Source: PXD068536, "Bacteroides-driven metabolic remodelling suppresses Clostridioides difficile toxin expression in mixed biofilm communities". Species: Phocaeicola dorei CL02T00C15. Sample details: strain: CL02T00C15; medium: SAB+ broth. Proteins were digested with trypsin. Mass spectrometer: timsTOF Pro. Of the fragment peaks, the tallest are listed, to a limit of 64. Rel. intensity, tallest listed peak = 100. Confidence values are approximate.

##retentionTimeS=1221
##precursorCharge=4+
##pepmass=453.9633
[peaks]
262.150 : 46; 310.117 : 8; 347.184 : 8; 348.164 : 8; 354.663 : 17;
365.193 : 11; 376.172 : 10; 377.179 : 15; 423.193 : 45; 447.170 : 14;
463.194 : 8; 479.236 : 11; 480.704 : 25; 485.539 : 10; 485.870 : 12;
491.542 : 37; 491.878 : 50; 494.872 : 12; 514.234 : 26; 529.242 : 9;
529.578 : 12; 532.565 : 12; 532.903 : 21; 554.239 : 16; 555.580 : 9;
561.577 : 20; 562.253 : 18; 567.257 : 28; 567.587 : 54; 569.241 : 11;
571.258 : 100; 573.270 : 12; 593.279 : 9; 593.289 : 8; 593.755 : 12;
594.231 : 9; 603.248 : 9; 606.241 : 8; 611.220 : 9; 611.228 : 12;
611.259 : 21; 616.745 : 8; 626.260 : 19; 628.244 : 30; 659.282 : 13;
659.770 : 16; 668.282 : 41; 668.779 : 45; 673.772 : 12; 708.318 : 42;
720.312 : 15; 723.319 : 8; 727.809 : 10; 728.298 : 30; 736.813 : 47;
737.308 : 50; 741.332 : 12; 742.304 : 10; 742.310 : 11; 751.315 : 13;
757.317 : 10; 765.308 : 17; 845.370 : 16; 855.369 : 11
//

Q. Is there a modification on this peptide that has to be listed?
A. No, none.

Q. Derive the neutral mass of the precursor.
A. Using (m/z − 1.00728) × 4, the mass is 1811.824 Da.

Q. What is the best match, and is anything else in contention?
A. INIHNNFDHHGHDSR
Reliability: near certain

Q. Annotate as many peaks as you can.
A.
y(2)+ 262.15
y(3)+ 377.18
y(4)+ 514.23
y(5)+ 571.26
y(6)+ 708.32
y(6)++ 354.66
y(7)+ 845.37
y(7)++ 423.19
y(8)++ 480.70
y(9)++ 554.24
y(10)++ 611.26
y(11)++ 668.28
y(12)++ 736.81
y(12)+++ 491.54
y(13)+++ 529.24
y(14)+++ 567.26
y(11)-H2O++ 659.28
y(11)-NH3++ 659.77
y(12)-H2O++ 727.81
y(12)-NH3++ 728.30
internal-GHD 310.12
internal-NIH 365.19
internal-DHHG 447.17
internal-NIHN 479.24
y(12)+++ M+1 491.88
y(13)+++ M+1 529.58
y(14)+++ M+1 567.59
y(11)++ M+1 668.78

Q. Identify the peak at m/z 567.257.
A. The ion observed at m/z 567.257 is y(14)+++. It represents the last 14 residues (NIHNNFDHHGHDSR), charge 3+.